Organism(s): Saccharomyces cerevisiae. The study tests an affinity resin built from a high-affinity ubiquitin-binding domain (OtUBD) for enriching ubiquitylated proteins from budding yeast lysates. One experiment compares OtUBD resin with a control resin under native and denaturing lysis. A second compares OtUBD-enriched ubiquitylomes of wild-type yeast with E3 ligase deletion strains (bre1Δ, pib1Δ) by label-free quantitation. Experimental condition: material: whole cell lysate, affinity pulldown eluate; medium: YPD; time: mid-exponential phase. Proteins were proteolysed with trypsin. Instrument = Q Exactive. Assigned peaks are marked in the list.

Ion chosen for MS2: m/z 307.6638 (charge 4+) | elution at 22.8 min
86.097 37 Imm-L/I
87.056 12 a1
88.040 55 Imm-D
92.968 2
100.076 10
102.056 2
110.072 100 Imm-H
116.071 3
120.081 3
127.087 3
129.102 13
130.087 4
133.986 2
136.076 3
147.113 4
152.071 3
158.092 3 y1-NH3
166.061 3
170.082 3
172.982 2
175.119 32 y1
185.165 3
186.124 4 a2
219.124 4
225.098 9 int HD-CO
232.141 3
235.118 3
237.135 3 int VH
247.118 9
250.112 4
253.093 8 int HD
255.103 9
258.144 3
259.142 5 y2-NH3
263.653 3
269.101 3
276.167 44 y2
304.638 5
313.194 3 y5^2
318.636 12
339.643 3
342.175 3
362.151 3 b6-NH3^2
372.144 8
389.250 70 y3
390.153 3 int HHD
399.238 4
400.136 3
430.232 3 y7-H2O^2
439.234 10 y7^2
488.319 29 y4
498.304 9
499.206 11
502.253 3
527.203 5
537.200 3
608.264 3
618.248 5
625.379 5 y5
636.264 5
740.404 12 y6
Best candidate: NVHHDHVLTR, 0.99
PTMs: none | Elemental formula: C52H82N20O15 | Calculated monoisotopic mass: 1226.6269 Da | Mass error: -0.6 ppm | Matched intensity: 71% | Backbone bonds with an ion: 7 of 9 | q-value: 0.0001 | Protein: Sterol esterase 1 (YEH1, Q07804) | Position in protein: 58-67 | Stretches of unproven order: N1-H3